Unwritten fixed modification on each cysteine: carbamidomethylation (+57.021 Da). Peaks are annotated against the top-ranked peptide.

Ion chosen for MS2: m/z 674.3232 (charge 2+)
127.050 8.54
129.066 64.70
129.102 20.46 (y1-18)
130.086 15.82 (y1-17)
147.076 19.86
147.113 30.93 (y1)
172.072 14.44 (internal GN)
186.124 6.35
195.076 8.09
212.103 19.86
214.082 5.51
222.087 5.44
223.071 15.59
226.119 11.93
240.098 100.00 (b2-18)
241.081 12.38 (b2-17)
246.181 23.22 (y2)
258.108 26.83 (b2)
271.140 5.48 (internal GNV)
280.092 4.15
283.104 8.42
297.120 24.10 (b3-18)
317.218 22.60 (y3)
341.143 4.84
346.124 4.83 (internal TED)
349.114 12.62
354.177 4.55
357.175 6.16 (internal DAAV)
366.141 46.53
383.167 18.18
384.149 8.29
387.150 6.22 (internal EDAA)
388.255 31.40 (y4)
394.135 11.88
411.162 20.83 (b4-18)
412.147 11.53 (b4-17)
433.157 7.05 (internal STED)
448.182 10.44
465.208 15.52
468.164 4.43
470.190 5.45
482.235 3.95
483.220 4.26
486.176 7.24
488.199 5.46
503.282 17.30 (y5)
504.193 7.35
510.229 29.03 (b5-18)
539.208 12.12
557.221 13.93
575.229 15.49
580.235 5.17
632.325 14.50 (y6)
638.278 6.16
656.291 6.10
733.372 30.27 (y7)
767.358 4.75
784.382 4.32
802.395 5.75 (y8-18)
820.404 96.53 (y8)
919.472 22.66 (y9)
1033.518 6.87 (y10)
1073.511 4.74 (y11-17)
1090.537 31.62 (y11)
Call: EQGNVSTEDAAVK
Confidence: firm
Also possible: none found
Mods: none
Calculated mass: 1346.6314 Da
Intensity explained: 61%
Backbone bonds with an ion: 11 of 12
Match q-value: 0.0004
Taxon: Spodoptera frugiperda
Observed mass: 1346.632 Da
Order not shown by the fragments: E1-Q2

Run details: Species listed for the study: Spodoptera frugiperda and Trichoplusia ni. The sample: strain: Sf21; material: cells; extract: tryptic peptides, high pH reversed-phase prefractionated; method: MaxQuant Andromeda peak list, HCD FTMS. The peptides result from digestion with trypsin. Note that fragments of known charge are reported as if singly charged.